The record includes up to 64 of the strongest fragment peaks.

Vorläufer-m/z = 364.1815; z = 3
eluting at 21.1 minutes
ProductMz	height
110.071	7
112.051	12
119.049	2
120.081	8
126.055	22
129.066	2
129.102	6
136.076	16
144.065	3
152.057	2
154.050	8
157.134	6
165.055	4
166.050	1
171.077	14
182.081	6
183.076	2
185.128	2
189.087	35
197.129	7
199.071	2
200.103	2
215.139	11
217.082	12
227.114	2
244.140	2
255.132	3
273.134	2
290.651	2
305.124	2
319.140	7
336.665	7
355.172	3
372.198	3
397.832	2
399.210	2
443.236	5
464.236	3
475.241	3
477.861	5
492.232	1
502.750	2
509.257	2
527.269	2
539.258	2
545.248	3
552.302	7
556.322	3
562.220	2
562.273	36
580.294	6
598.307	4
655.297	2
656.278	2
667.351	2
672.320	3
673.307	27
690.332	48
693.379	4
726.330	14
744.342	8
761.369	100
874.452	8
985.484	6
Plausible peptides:
1) SEIAQSRHY 99%
Calculated mass: 1089.5203 Da; Source protein: Phosphatidylinositol 4,5-bisphosphate 3-kinase catalytic subunit gamma isoform (PIK3CG, P48736); Residues whose order the peaks leave open: S1-E2
Fragment ions:
ion	m/z
Imm-H	110.071
Imm-Y	136.076
int(IA-CO)	157.134
y1	182.081
int(IA)	185.128
a2	189.087
b2-H2O	199.071
int(AQ)	200.103
b2	217.082
int(SR)	244.140
y2	319.140
y5-H2O^2	336.665
int(QSR)	372.198
int(AQSR)	443.236
y3	475.241
int(QSRH)	509.257
y4-NH3	545.248
y4	562.273
y5-H2O	672.320
y5-NH3	673.307
y5	690.332
y6-NH3	744.342
y6	761.369
y7	874.452
y8-H2O	985.484

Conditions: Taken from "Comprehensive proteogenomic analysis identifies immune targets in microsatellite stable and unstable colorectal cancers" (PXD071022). The biological source of the sample is Homo sapiens. Conditions of this sample: material: primary tumor tissue (sigmoid colon); clinical group: colon adenocarcinoma; extract: HLA class I peptides (W6/32 immunoprecipitation). Was there a digestion step? No, the peptides were measured without protease treatment. The instrument in this experiment was Orbitrap Ascend.